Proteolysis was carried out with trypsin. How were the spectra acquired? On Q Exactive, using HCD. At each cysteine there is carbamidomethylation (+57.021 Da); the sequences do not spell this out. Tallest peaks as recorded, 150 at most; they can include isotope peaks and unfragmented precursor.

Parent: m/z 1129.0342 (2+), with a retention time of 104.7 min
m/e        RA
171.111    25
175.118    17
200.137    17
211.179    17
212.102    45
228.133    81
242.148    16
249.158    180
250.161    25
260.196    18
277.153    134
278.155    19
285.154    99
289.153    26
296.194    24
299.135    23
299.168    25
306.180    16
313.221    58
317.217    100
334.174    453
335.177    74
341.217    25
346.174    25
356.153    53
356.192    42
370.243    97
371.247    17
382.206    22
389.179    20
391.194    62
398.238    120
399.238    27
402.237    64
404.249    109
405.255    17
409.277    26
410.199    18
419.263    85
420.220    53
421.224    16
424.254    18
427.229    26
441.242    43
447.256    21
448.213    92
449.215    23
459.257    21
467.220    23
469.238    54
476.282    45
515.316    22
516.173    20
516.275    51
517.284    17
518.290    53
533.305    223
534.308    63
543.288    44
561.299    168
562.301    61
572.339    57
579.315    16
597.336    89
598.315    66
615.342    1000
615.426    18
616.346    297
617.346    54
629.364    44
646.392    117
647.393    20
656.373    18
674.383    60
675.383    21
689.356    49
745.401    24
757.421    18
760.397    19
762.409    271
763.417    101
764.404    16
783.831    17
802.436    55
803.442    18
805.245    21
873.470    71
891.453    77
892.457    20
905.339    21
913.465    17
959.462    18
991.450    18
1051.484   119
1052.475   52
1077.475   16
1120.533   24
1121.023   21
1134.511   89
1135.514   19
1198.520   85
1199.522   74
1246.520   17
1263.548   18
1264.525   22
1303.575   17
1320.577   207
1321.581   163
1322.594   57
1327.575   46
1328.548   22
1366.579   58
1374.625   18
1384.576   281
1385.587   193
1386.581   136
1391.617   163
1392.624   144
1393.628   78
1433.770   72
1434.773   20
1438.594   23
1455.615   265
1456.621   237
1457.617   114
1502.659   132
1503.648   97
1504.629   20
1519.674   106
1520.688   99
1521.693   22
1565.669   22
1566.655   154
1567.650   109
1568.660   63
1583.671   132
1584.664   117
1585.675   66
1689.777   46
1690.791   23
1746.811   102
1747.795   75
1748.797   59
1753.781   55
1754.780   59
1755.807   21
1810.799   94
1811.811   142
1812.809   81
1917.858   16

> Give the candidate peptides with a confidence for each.
IYGLGGIQAGEM(+15.99)CEFPNSGIK, 99%

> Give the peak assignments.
[(260.196, "y2"), (317.217, "y3"), (404.249, "y4"), (518.290, "y5"), (615.342, "y6"), (762.409, "y7"), (891.453, "y8"), (1051.484, "y9"), (1198.520, "y10"), (1384.576, "y12"), (1455.615, "y13"), (1583.671, "y14"), (1753.781, "y16"), (1810.799, "y17"), (277.153, "b2"), (334.174, "b3"), (447.256, "b4"), (561.299, "b6"), (674.383, "b7"), (802.436, "b8"), (873.470, "b9"), (597.336, "y6-H2O"), (598.315, "y6-NH3"), (1134.511, "y10-CH4SO"), (1320.577, "y12-CH4SO"), (1366.579, "y12-H2O"), (1391.617, "y13-CH4SO"), (1438.594, "y13-NH3"), (1519.674, "y14-CH4SO"), (1565.669, "y14-H2O"), (1566.655, "y14-NH3"), (783.831, "y14-NH3^2"), (1689.777, "y16-CH4SO"), (1746.811, "y17-CH4SO"), (543.288, "b6-H2O"), (656.373, "b7-H2O"), (913.465, "b10-NH3"), (249.158, "a2"), (306.180, "a3"), (419.263, "a4"), (533.305, "a6"), (646.392, "a7"), (171.111, "internal GL"), (212.102, "internal PN"), (228.133, "internal GLG"), (242.148, "internal IQ"), (285.154, "internal GLGG"), (299.135, "internal PNS"), (299.168, "internal GIQ"), (341.217, "internal LGGI"), (356.153, "internal PNSG"), (356.192, "internal GGIQ"), (391.194, "internal YGLG"), (469.238, "internal PNSGI"), (250.161, "a2 iso1"), (278.155, "b2 iso1"), (335.177, "b3 iso1"), (405.255, "y4 iso1"), (534.308, "a6 iso1"), (562.301, "b6 iso1"), (616.346, "y6 iso1"), (617.346, "y6 iso2"), (647.393, "a7 iso1"), (675.383, "b7 iso1"), (763.417, "y7 iso1"), (803.442, "b8 iso1"), (892.457, "y8 iso1"), (1135.514, "y10-CH4SO iso1"), (1199.522, "y10 iso1"), (1321.581, "y12-CH4SO iso1"), (1322.594, "y12-CH4SO iso2"), (1385.587, "y12 iso1"), (1386.581, "y12 iso2"), (1392.624, "y13-CH4SO iso1"), (1393.628, "y13-CH4SO iso2"), (1456.621, "y13 iso1"), (1457.617, "y13 iso2"), (1520.688, "y14-CH4SO iso1"), (1521.693, "y14-CH4SO iso2"), (1567.650, "y14-NH3 iso1"), (1568.660, "y14-NH3 iso2"), (1584.664, "y14 iso1"), (1585.675, "y14 iso2"), (1690.791, "y16-CH4SO iso1"), (1754.780, "y16 iso1"), (1811.811, "y17 iso1"), (1812.809, "y17 iso2")]